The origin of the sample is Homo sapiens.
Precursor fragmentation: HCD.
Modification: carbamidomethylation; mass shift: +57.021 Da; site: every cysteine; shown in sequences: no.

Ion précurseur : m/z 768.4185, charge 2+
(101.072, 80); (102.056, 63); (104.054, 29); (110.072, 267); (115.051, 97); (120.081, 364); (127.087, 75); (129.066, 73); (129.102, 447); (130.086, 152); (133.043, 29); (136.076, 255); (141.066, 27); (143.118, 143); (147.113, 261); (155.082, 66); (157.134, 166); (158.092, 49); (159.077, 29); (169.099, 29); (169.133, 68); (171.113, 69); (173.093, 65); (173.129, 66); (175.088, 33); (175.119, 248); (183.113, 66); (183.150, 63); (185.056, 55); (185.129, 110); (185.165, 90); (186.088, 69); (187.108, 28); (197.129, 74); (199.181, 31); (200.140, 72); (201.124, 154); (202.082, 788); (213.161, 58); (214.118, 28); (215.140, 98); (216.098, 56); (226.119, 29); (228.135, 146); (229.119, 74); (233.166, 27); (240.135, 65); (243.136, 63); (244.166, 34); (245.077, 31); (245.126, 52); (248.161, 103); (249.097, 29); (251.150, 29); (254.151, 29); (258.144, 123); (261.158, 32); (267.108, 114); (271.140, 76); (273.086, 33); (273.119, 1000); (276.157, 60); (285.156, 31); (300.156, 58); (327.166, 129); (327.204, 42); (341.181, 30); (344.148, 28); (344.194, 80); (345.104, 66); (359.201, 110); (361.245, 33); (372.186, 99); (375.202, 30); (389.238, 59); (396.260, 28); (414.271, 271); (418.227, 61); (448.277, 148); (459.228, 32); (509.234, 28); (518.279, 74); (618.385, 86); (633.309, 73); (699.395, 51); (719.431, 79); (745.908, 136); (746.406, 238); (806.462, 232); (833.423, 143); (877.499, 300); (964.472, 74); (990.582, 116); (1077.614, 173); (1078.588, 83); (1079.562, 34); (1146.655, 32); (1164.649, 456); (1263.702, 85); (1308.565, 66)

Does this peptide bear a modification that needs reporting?
No, none to report.

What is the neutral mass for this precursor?
1534.822 Da. Working: subtract the proton mass 1.00728 from the m/z, then multiply by 2.

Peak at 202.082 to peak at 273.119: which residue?
It works out to 71.037, which fits alanine (A) (residue mass 71.037).

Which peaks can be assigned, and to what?
ion	m/z
y1 +K	147.113
y2 +T	248.161
y3 +L	361.245
y4 +S	448.277
y6 +GL	618.385
y7 +T	719.431
y8 +S	806.462
y9 +A	877.499
y10 +L	990.582
y11 +S	1077.614
y12 +S	1164.649
b2 +SN	202.082
b3 +A	273.119
b4 +V	372.186
y1-H2O	129.102
y1-NH3	130.086
b2-NH3	185.056
a3	245.126
a4	344.194
int. AVS-H2O	240.135
int. AVS	258.144
int. NAV	285.156

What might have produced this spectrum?
SNAVSSLASTGLSLTK
Conf.: 0.99

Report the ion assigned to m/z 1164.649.
That peak, m/z 1164.649, is y12: the last 12 residues (SSLASTGLSLTK), charge 1+.

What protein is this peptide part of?
Phosphatidylinositol-binding clathrin assembly protein (PICALM, Q13492), residues 303 to 318.

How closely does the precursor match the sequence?
The theoretical m/z is 768.4174, which gives an error of +1.4 ppm.